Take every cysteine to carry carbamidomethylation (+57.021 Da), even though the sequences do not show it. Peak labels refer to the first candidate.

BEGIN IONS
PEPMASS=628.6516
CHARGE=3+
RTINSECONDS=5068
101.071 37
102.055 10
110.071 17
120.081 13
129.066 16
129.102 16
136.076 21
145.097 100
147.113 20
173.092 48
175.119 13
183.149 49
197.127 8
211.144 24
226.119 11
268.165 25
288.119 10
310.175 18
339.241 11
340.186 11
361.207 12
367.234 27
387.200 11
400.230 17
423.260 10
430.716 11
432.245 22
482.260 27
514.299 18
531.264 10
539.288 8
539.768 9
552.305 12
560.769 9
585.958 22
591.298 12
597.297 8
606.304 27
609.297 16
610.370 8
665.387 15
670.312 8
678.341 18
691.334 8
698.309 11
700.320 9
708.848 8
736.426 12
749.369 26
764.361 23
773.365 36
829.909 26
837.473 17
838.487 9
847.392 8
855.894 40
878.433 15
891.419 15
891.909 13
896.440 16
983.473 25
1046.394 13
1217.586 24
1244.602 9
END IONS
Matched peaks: y1 +R = 175.119; y3 +PQ = 400.230; y4 +M = 531.264; y5 +F = 678.341; y6 +A = 749.369; y7 +F = 896.440; y8 +S = 983.473; y9^2 +H = 560.769; y10 +P = 1217.586; y10^2 = 609.297; y12^2 +QA = 708.848; y13^2 +E = 773.365; y14^2 +L = 829.909; y15^2 +P = 878.433; y15^3 = 585.958; b2 +GA = 129.066; b3 +P = 226.119; y13-H2O^2 = 764.361; a2 = 101.071; PLE internal = 340.186; immonium E = 102.055; immonium H = 110.071; immonium F = 120.081
Best hit: GAPLEQAPHSFAFMPQR
Reliability: highly likely, 90%
Elemental formula: C85H126N24O23S
Precursor error: +9.6 ppm
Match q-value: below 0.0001
Order not fixed by the main ion series: G1-A2, Q6-A7, P15-Q16
Likely also present: TADVDHDYETAIELYK (3+, m/z 628.29): y1 = 147.113; b2 = 173.092; b3 = 288.119; y2 = 310.175; y3 = 423.260; y4 = 552.305; y5 = 665.387; y6 = 736.426; y7 = 837.473; y10 = 1244.602

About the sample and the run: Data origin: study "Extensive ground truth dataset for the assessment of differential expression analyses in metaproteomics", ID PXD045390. The peptides come from proteins digested with trypsin. Instrument used: Orbitrap Exploris 480. Fragmentation used: HCD.